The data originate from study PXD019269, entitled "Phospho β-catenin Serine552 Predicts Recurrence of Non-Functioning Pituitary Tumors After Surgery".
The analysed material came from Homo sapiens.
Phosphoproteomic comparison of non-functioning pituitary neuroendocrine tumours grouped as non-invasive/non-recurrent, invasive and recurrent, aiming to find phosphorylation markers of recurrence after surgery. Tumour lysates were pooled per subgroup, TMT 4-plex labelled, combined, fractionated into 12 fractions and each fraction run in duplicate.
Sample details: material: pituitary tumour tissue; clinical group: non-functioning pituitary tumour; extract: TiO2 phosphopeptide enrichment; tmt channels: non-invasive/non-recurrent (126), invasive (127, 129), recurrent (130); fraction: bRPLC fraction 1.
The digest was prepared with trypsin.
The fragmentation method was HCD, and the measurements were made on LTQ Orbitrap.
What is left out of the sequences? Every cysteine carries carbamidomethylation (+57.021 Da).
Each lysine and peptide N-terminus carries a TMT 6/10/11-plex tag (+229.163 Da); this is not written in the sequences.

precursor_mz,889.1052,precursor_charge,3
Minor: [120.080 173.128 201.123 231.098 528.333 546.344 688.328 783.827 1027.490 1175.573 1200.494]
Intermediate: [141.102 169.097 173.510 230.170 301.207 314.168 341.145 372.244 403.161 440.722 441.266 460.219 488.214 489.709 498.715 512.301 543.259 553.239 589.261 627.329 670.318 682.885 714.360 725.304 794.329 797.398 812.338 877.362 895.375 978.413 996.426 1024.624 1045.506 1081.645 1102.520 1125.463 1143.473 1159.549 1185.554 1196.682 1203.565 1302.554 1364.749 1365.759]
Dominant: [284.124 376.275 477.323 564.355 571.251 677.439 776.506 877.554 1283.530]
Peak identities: {"F immonium": 120.080, "int. PA-CO": 141.102, "int. PA": 169.097, "int. TV-CO": 173.128, "int. TV": 201.123, "whole tag": 230.170, "int. TE": 231.098, "int. PAD": 284.124, "b1": 301.207, "int. PADG": 341.145, "b2": 372.244, "y1": 376.275, "b3-H3PO4": 441.266, "y2": 477.323, "int. PADGF": 488.214, "b4-H3PO4": 512.301, "y3-H2O": 546.344, "y3": 564.355, "int. PADGFT": 589.261, "b5-H3PO4": 627.329, "y4": 677.439, "y11++": 682.885, "b6-H3PO4": 714.360, "b5": 725.304, "y5": 776.506, "b6-H2O": 794.329, "b6": 812.338, "y6": 877.554, "b7-H2O": 895.375, "b8-H2O": 996.426, "y7": 1024.624, "b9-H3PO4": 1045.506, "y8": 1081.645, "b10-H3PO4": 1102.520, "b9-H2O": 1125.463, "b9": 1143.473, "b10": 1200.494, "b11-H3PO4": 1203.565, "b11-H2O": 1283.530, "y11": 1364.749, "y11 iso1": 1365.759}
Leading candidate: AAS(+79.97)ADSTTEGTPADGFTVLSTK, 99%
Formula: C105[13C]8H184N25[15N]2O44P
Share of listed intensity explained: 78%
Bonds covered: 15 of 21
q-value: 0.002
Observed mass: 2664.294 Da
Order not shown by the fragments: S3-D5, T7-E9, P12-D14